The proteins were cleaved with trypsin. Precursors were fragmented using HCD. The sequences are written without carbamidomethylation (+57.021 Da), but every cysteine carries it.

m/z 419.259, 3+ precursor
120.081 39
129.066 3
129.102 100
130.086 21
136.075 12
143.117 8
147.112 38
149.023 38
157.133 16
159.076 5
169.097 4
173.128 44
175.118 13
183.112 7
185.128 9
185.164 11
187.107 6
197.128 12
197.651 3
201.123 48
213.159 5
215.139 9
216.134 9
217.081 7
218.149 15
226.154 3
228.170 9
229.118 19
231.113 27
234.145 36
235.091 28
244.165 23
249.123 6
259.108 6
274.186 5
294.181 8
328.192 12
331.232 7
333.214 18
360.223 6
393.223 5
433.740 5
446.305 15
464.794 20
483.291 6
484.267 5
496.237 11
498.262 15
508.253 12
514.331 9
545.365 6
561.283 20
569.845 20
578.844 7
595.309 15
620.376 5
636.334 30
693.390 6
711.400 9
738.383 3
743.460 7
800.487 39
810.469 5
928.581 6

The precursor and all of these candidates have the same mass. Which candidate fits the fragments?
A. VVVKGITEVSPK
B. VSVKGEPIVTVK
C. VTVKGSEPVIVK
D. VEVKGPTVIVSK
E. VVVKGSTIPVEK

D, i.e. VEVKGPTVIVSK. For the b and y ions, the match counts are 3 for A, 5 for B, 3 for C, 14 for D and 2 for E.

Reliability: 0.99
Ion assignments: 147.112 is y1 +K, 234.145 is y2 +S, 333.214 is y3 +V, 545.365 is y5 +VI, 743.460 is y7 +PT, 800.487 is y8 +G, 928.581 is y9 +K, 464.794 is y9^2, 514.331 is y10^2 +V, 578.844 is y11^2 +E, 229.118 is b2 +VE, 328.192 is b3 +V, 711.400 is b7, 810.469 is b8 +V, 129.102 is y1-18, 130.086 is y1-17, 216.134 is y2-18, 215.139 is y4-17^2, 569.845 is y11-18^2, 693.390 is b7-18, 201.123 is a2